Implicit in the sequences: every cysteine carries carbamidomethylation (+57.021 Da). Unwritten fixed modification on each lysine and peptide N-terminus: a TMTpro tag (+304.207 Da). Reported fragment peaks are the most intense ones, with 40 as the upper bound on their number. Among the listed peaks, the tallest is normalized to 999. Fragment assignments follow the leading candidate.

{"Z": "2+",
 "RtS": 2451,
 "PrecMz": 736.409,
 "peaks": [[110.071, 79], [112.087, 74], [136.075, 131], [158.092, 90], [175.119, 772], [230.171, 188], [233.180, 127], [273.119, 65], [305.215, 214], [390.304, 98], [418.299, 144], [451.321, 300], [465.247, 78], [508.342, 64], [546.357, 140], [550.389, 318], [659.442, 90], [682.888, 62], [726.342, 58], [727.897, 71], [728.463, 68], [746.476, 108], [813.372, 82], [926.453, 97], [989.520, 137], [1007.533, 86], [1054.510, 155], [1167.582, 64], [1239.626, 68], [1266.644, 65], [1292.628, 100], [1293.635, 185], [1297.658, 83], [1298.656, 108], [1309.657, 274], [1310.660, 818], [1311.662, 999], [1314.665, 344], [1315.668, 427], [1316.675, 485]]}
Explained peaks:
y1 +R: 175.119
y6: 726.342
y7 +S: 813.372
y8 +L: 926.453
y9 +Q: 1054.510
b1 +L: 418.299
b2 +Q: 546.357
b3 +L: 659.442
b4 +S: 746.476
y1-NH3: 158.092
y2-NH3: 273.119
b4-H2O: 728.463
a1: 390.304
parent-NH3^2: 727.897
imm. R-NH3: 112.087
imm. Y: 136.075
tag ion: 305.215
Best hit: LQLSYTATDR 99%
Modified residues: only the fixed ones; Monoisotopic mass: 1470.8003 Da; Explained intensity: 31%; Cleavages seen: 5 of 9; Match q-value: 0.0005; Species: Homo sapiens; Measured neutral mass: 1470.803 Da; Specificity: one end was not made by the enzyme; Order taken from the database: Y5-D9

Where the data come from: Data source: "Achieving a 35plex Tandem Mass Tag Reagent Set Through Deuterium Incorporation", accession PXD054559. Organism of origin: Homo sapiens. Enzyme: trypsin. Fragmentation method: HCD.